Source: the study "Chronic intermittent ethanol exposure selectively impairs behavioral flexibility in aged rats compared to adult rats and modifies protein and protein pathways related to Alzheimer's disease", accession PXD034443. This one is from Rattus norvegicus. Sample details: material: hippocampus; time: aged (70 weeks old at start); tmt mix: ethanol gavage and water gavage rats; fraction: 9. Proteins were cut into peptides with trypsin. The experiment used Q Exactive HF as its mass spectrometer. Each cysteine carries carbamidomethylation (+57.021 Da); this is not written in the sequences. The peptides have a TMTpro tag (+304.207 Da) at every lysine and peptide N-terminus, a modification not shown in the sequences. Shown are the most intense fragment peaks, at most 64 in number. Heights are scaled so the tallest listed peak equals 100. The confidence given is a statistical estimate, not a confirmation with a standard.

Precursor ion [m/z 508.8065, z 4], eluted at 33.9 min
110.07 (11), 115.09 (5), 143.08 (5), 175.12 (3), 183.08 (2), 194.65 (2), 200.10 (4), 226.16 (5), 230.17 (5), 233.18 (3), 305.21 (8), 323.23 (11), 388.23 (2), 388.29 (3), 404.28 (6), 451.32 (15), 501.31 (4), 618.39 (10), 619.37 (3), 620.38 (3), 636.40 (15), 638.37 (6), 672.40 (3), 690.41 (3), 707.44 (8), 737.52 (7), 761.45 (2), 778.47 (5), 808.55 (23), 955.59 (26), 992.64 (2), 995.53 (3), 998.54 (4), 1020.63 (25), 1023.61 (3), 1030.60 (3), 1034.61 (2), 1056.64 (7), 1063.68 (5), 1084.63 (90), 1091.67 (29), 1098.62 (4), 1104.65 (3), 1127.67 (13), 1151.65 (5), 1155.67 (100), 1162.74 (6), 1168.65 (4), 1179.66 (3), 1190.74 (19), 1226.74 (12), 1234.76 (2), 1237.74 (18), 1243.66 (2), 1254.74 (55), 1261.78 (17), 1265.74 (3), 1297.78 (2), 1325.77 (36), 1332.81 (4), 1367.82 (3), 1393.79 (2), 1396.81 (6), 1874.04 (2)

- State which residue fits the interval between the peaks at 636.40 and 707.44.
  The two peaks differ by 71.04; this matches alanine (A), residue mass 71.04.

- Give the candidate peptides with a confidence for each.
  KAM[+15.9949]EAVAAQGK [99%]

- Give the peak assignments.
  115.09 is int. AA-CO | 143.08 is int. AA | 200.10 is int. AQ | 226.16 is y(1)++ | 305.21 is intact tag | 451.32 is y(1) | 618.39 is y(3)-H2O | 619.37 is y(3)-NH3 | 636.40 is y(3) | 690.41 is y(4)-NH3 | 707.44 is y(4) | 737.52 is b(1) | 761.45 is y(5)-NH3 | 778.47 is y(5) | 808.55 is b(2) | 955.59 is b(3) | 1020.63 is b(4)-CH4SO | 1056.64 is a(4) | 1084.63 is b(4) | 1091.67 is b(5)-CH4SO | 1127.67 is a(5) | 1155.67 is b(5) | 1190.74 is b(6)-CH4SO | 1226.74 is a(6) | 1254.74 is b(6) | 1261.78 is b(7)-CH4SO | 1297.78 is a(7) | 1325.77 is b(7) | 1332.81 is b(8)-CH4SO | 1396.81 is b(8)

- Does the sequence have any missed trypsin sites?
  1 left uncut: after K1.

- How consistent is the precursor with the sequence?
  The m/z should be 508.8065 in theory, so the error is 0.0 ppm.

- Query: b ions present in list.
  b1, b2, b3, b4, b5, b6, b7 and b8.